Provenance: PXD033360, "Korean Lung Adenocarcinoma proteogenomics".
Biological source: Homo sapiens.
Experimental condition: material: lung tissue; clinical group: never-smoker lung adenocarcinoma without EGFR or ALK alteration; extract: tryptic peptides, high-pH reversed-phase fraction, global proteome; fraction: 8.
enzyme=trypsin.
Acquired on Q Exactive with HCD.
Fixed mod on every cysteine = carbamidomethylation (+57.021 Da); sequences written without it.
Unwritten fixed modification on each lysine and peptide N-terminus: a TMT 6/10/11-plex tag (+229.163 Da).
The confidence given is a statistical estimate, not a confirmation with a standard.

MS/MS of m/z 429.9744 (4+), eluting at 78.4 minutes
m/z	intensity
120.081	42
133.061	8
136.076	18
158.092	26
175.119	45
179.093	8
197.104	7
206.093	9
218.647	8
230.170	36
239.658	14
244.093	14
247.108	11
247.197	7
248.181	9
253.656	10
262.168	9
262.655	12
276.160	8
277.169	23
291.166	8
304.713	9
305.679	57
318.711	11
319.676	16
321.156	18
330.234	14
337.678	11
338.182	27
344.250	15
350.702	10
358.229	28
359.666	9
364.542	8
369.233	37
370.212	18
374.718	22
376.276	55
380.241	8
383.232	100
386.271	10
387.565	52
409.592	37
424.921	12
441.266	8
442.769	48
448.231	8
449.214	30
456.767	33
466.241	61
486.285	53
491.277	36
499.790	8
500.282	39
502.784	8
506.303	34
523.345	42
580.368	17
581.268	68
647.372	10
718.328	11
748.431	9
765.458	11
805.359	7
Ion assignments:
175.12 y1 +R
338.18 y2 +Y
466.24 y3 +Q
581.27 y4 +D
718.33 y5 +H
359.67 y5++
805.36 y6 +S
386.27 b1 +R
262.17 b2++ +H
318.71 b3++ +L
765.46 b4 +E
383.23 b4++
456.77 b5++ +F
500.28 b6++ +S
158.09 y1-NH3
321.16 y2-NH3
448.23 y3-H2O
449.21 y3-NH3
506.30 b2-NH3
253.66 b2-NH3++
748.43 b4-NH3
374.72 b4-NH3++
491.28 b6-H2O++
244.09 int DQ
120.08 imm(F)
136.08 imm(Y)
230.17 whole tag
Rank 1: RHLEFSHDQYR
Certainty: 0.99
Formula: C73[13C]4H114N23[15N]O21
Intensity explained: 51%
Bond coverage: 10 of 10
From protein: N-acetylneuraminate-9-phosphate synthase (NANS, Q9NR45)
Residues: 86-96
Order not shown by the fragments: none